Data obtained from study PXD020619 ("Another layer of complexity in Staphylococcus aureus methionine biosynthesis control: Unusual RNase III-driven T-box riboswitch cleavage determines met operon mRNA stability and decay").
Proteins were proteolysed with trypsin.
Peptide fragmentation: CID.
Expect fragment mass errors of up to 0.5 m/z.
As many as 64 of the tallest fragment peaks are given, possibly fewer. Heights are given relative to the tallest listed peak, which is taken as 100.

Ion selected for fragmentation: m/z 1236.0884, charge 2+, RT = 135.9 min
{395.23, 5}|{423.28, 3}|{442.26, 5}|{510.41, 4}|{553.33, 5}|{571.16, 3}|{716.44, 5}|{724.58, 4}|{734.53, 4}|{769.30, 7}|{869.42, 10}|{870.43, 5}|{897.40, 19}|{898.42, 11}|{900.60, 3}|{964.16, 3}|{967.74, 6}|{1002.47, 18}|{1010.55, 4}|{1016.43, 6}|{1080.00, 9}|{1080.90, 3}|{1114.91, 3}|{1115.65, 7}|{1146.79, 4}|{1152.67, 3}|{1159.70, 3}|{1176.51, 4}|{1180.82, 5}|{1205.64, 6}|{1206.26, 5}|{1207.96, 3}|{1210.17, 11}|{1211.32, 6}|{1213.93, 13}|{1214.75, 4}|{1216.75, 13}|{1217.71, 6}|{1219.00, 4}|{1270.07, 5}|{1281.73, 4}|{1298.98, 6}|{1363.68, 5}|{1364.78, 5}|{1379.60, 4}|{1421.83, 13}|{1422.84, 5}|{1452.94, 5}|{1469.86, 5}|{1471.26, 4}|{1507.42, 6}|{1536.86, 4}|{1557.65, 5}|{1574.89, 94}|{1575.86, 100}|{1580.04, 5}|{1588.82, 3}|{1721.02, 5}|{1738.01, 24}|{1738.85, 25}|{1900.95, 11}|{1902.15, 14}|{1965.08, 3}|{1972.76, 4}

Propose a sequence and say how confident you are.
EAIQEYYPNFTLDYDVDPIR[+10.0083]
Chance of being right: 99%

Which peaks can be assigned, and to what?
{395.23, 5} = y3|{423.28, 3} = none|{442.26, 5} = b4|{510.41, 4} = y4|{553.33, 5} = b5-H2O|{571.16, 3} = b5|{716.44, 5} = b6-H2O|{724.58, 4} = y6|{734.53, 4} = b6|{769.30, 7} = none|{869.42, 10} = none|{870.43, 5} = none|{897.40, 19} = b7|{898.42, 11} = b7 isotope|{900.60, 3} = none|{964.16, 3} = none|{967.74, 6} = none|{1002.47, 18} = y8|{1010.55, 4} = none|{1016.43, 6} = none|{1080.00, 9} = none|{1080.90, 3} = none|{1114.91, 3} = none|{1115.65, 7} = y9|{1146.79, 4} = none|{1152.67, 3} = none|{1159.70, 3} = none|{1176.51, 4} = none|{1180.82, 5} = none|{1205.64, 6} = none|{1206.26, 5} = none|{1207.96, 3} = none|{1210.17, 11} = none|{1211.32, 6} = none|{1213.93, 13} = none|{1214.75, 4} = none|{1216.75, 13} = y10|{1217.71, 6} = y10 isotope|{1219.00, 4} = none|{1270.07, 5} = none|{1281.73, 4} = none|{1298.98, 6} = none|{1363.68, 5} = y11|{1364.78, 5} = y11 isotope|{1379.60, 4} = none|{1421.83, 13} = none|{1422.84, 5} = none|{1452.94, 5} = none|{1469.86, 5} = b12|{1471.26, 4} = none|{1507.42, 6} = none|{1536.86, 4} = none|{1557.65, 5} = none|{1574.89, 94} = y13|{1575.86, 100} = y13 isotope|{1580.04, 5} = none|{1588.82, 3} = none|{1721.02, 5} = y14-NH3|{1738.01, 24} = y14|{1738.85, 25} = y14 isotope|{1900.95, 11} = y15|{1902.15, 14} = none|{1965.08, 3} = none|{1972.76, 4} = none

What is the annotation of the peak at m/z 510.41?
The signal at m/z 510.41 corresponds to y4, namely the last 4 residues (DPIR), charge 1+.

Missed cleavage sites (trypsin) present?
No.

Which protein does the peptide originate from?
Uncharacterized epimerase/dehydratase SAV0553 (SAV0553, Q99W56), residues 253 to 272.

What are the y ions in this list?
y3, y4, y6, y8, y9, y10, y11, y13, y14 and y15.